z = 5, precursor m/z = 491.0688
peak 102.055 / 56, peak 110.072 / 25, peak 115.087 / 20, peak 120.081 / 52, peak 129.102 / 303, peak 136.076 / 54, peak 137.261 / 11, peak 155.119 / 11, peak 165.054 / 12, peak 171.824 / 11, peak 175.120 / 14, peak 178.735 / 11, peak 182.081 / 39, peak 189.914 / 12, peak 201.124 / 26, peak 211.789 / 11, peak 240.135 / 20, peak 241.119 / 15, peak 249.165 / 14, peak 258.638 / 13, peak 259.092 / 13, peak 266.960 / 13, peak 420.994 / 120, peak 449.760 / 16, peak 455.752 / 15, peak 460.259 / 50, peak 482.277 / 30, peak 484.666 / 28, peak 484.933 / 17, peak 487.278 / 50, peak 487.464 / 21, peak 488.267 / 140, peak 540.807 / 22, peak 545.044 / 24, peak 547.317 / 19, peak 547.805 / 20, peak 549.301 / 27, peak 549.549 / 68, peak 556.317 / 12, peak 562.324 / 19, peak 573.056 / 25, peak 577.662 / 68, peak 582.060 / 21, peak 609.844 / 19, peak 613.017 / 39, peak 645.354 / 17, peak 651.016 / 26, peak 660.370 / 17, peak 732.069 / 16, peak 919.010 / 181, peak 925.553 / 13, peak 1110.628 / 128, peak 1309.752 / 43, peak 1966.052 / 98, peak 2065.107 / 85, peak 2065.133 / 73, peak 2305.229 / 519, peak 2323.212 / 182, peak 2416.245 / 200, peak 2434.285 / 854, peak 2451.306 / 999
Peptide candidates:
- KEEVEFRSHAKFAGPRPRGPR (confidence 0.90)
Formula: C108H171N37O29; Calculated mass: 2450.3043 Da; Error: +1.3 ppm; Backbone bonds with an ion: 9 of 20; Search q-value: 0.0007; Protein: Gastric inhibitory polypeptide (Gip, P48756); Species: Mus musculus; Precursor neutral mass: 2450.308 Da
Peak assignments:
peak 102.055 / 56 immonium E, peak 110.072 / 25 immonium H, peak 115.087 / 20 ?, peak 120.081 / 52 immonium F, peak 129.102 / 303 ?, peak 136.076 / 54 ?, peak 137.261 / 11 ?, peak 155.119 / 11 ?, peak 165.054 / 12 ?, peak 171.824 / 11 ?, peak 175.120 / 14 y1, peak 178.735 / 11 ?, peak 182.081 / 39 ?, peak 189.914 / 12 ?, peak 201.124 / 26 ?, peak 211.789 / 11 ?, peak 240.135 / 20 b2-18, peak 241.119 / 15 b2-17, peak 249.165 / 14 ?, peak 258.638 / 13 ?, peak 259.092 / 13 ?, peak 266.960 / 13 ?, peak 420.994 / 120 ?, peak 449.760 / 16 ?, peak 455.752 / 15 ?, peak 460.259 / 50 ?, peak 482.277 / 30 y9^2, peak 484.666 / 28 ?, peak 484.933 / 17 ?, peak 487.278 / 50 ?, peak 487.464 / 21 precursor-18^5, peak 488.267 / 140 ?, peak 540.807 / 22 ?, peak 545.044 / 24 ?, peak 547.317 / 19 ?, peak 547.805 / 20 ?, peak 549.301 / 27 ?, peak 549.549 / 68 ?, peak 556.317 / 12 ?, peak 562.324 / 19 ?, peak 573.056 / 25 ?, peak 577.662 / 68 ?, peak 582.060 / 21 ?, peak 609.844 / 19 ?, peak 613.017 / 39 y16^3, peak 645.354 / 17 ?, peak 651.016 / 26 ?, peak 660.370 / 17 ?, peak 732.069 / 16 y19^3, peak 919.010 / 181 y16^2, peak 925.553 / 13 ?, peak 1110.628 / 128 y10, peak 1309.752 / 43 y12, peak 1966.052 / 98 y17, peak 2065.107 / 85 ?, peak 2065.133 / 73 y18, peak 2305.229 / 519 y20-18, peak 2323.212 / 182 y20, peak 2416.245 / 200 ?, peak 2434.285 / 854 ?, peak 2451.306 / 999 precursor

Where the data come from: Source species: Mus musculus. Which protease was used? None; the peptides were measured undigested. Instrument = Q Exactive.